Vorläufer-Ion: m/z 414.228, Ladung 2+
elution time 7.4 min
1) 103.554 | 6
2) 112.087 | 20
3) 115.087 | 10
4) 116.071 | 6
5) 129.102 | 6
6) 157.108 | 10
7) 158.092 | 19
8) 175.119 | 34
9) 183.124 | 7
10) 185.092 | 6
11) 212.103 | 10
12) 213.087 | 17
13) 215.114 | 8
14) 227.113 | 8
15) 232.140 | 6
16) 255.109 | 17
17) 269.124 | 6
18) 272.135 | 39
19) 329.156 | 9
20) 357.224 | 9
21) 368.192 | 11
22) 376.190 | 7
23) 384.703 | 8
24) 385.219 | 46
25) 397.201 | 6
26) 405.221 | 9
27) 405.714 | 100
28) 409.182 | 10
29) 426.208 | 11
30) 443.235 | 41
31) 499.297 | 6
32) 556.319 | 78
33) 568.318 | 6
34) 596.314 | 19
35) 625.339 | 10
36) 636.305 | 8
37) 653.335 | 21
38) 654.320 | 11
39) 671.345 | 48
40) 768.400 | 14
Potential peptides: {"RDLPNGR": 0.99}
Elemental formula: C33H58N14O11
Calculated mass: 826.4409 Da
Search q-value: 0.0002
Organism: Homo sapiens
Stretches of unproven order: P4-N5
Labelled peaks:
mz,ion
405.714,precursor-NH3(2+)
556.319,y5
671.345,y6
385.219,b3
443.235,y4
272.135,b2
175.119,y1
653.335,b6
112.087,imm. R-NH3
158.092,y1-NH3
596.314,b5
255.109,b2-NH3
654.320,y6-NH3
426.208,y4-NH3
368.192,b3-NH3
625.339,a6
157.108,y1-H2O
212.103,internal-PN
357.224,a3
405.221,precursor-H2O(2+)
329.156,y3-NH3
636.305,b6-NH3
215.114,y2-NH3
232.140,y2
269.124,internal-PNG
568.318,a5

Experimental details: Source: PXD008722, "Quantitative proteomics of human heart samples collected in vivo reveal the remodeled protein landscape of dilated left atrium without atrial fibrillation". Sample organism: Homo sapiens. Experimental condition: material: right atrium biopsy; clinical group: mitral valve regurgitation; fraction: 11. Proteins were digested with trypsin. The spectra come from Q Exactive, and fragmentation was by HCD.